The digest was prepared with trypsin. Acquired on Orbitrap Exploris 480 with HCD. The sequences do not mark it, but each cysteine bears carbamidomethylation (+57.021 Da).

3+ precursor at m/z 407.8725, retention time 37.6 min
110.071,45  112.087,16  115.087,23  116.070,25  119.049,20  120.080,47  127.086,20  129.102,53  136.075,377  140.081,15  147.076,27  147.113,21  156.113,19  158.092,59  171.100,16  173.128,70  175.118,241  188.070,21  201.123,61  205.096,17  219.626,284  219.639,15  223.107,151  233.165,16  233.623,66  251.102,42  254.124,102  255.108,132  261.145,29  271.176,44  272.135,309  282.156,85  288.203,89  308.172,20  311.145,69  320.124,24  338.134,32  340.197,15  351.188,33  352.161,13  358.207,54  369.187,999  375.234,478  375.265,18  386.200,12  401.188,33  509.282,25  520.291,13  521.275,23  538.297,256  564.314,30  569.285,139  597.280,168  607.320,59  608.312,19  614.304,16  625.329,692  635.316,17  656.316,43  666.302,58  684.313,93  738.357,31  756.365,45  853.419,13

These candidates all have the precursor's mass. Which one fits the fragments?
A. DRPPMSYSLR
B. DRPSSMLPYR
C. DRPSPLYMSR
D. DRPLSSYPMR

It is A, DRPPMSYSLR. Matched b and y fragment ions: 12 for A, 4 for B, 4 for C and 4 for D.

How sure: firm, 99%
Ions assigned: 112.087 -> imm R-NH3; 136.075 -> imm Y; 158.092 -> y1-NH3; 173.128 -> int(SL-CO); 175.118 -> y1; 201.123 -> int(SL); 223.107 -> int(SY-CO); 233.623 -> b4^2; 251.102 -> int(SY); 254.124 -> b2-H2O; 255.108 -> b2-NH3; 271.176 -> y2-NH3; 272.135 -> b2; 288.203 -> y2; 320.124 -> int(SYS-H2O); 338.134 -> int(SYS); 352.161 -> b3-NH3; 358.207 -> y3-NH3; 369.187 -> b3; 375.234 -> y3; 520.291 -> y4-H2O; 521.275 -> y4-NH3; 538.297 -> y4; 569.285 -> a5; 597.280 -> b5; 607.320 -> y5-H2O; 625.329 -> y5; 656.316 -> a6; 666.302 -> b6-H2O; 684.313 -> b6; 738.357 -> y6-H2O; 756.365 -> y6; 853.419 -> y7